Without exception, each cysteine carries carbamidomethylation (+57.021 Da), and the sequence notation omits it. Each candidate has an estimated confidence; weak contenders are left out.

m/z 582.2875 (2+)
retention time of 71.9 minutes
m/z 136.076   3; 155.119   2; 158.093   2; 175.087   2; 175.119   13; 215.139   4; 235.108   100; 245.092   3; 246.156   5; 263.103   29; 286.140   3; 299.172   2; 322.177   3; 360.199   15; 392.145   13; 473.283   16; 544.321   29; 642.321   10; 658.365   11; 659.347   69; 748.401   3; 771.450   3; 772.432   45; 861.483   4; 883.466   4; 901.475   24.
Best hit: DFELN[Deamidated]ALNAR
Match probability: 99%
Alternatives: -
Molecular formula: C50H78N14O18; Backbone bonds with an ion: 8 of 9; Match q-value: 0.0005; Protein: Myosin-7 (Myh7, Q91Z83); Position in protein: 1084-1093; Taxon: Mus musculus; Measured neutral mass: 1162.560 Da
Matched peaks:
158.093,y1-NH3+
175.119,y1+
235.108,a2+
245.092,b2-H2O+
246.156,y2+
263.103,b2+
299.172,ALN internal
360.199,y3+
392.145,b3+
473.283,y4+
544.321,y5+
642.321,y6-NH3+
659.347,y6+
772.432,y7+
883.466,y8-H2O+
901.475,y8+

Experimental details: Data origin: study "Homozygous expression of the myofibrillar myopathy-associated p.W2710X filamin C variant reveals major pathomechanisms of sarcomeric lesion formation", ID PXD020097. Sample: Mus musculus. The sample: material: soleus muscle fiber sarcoplasm, laser-microdissected; extract: tryptic digest. The protease here was trypsin. These spectra were measured on Q Exactive.